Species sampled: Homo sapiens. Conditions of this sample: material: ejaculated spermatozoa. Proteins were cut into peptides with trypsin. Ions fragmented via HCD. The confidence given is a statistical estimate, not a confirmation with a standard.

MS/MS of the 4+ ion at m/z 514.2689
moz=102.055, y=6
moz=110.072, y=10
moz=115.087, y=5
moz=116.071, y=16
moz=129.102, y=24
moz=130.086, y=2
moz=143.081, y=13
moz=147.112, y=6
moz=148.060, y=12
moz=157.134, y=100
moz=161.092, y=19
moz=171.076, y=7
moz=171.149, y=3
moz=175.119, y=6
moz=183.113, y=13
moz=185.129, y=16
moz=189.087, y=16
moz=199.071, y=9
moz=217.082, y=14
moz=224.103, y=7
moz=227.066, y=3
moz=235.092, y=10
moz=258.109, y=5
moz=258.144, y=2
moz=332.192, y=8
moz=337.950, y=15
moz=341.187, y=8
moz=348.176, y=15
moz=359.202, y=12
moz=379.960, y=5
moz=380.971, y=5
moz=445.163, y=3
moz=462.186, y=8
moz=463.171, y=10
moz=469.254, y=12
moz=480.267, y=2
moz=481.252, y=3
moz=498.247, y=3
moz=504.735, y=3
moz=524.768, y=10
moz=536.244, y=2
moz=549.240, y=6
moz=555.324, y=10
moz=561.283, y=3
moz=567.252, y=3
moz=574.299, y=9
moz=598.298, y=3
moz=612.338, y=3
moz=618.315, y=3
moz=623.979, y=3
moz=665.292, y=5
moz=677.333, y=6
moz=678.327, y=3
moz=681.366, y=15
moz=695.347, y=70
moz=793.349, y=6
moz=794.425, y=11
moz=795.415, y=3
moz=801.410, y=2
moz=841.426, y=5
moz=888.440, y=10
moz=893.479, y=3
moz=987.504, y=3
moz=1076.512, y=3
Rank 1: AISTSGDKDKSAVVPEHGQK 90%
Error: +1.2 ppm | Bond coverage: 9 of 19 | Protein: Testis-expressed protein 44 (TEX44, Q53QW1) | Residues: 61-80 | Taxon: Homo sapiens
Ions assigned: 147.112 y1; 332.192 y3; 469.254 y4; 598.298 y5; 695.347 y6; 348.176 y6^2+; 794.425 y7; 893.479 y8; 841.426 y16^2+; 561.283 y16^3+; 623.979 y18^3+; 185.129 b2; 129.102 y1-H2O; 130.086 y1-NH3; 258.144 y2-NH3; 677.333 y6-H2O; 678.327 y6-NH3; 157.134 a2; 161.092 internal-ST-CO; 171.076 internal-ST-H2O; 189.087 internal-ST; 549.240 internal-PEHGQ; 102.055 imm E; 110.072 imm H